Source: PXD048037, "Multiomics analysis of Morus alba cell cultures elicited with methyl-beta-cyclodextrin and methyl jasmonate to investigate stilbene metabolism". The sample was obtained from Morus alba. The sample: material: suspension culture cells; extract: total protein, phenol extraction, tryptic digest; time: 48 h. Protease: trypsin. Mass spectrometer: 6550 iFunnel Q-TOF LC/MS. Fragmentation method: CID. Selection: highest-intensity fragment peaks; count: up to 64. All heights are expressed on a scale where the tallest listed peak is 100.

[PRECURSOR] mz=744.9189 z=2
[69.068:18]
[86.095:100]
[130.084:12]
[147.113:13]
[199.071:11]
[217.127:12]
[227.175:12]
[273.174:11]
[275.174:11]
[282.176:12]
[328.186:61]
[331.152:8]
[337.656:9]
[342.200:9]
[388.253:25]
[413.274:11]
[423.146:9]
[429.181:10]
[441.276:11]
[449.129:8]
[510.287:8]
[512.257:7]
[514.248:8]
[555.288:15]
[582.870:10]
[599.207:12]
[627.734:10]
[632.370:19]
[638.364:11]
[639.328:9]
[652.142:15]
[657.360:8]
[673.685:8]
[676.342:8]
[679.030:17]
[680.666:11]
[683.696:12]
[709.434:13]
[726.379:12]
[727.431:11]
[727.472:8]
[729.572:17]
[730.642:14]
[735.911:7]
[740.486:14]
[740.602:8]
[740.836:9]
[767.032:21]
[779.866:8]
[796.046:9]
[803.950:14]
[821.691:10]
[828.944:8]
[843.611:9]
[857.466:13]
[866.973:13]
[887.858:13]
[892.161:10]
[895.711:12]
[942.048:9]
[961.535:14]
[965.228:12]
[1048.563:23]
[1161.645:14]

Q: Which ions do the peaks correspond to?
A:
ion	m/z
y1 +K	147.113
y2 +Q	275.174
y3 +I	388.253
y5 +PF	632.370
y8 +ESL	961.535
y9 +S	1048.563
y10 +L	1161.645
b3 +VDI	328.186
b4 +L	441.276
b8	857.466
y1-NH3	130.084
b5-H2O	510.287
b6-H2O	639.328
b7-H2O	726.379
a4	413.274
precursor-H2O++	735.911
DIL internal	342.200
imm(L/I)	86.095

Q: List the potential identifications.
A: {"VDILSESLPFIQK": 0.99}

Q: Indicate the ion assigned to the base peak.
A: m/z 86.095 is identified as imm(L/I), representing the immonium ion of leucine or isoleucine.

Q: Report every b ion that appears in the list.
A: b3, b4 and b8.

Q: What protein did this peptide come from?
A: acetylglutamate kinase (L484_014915, W9QZE4, Morus notabilis), residues 77 to 89.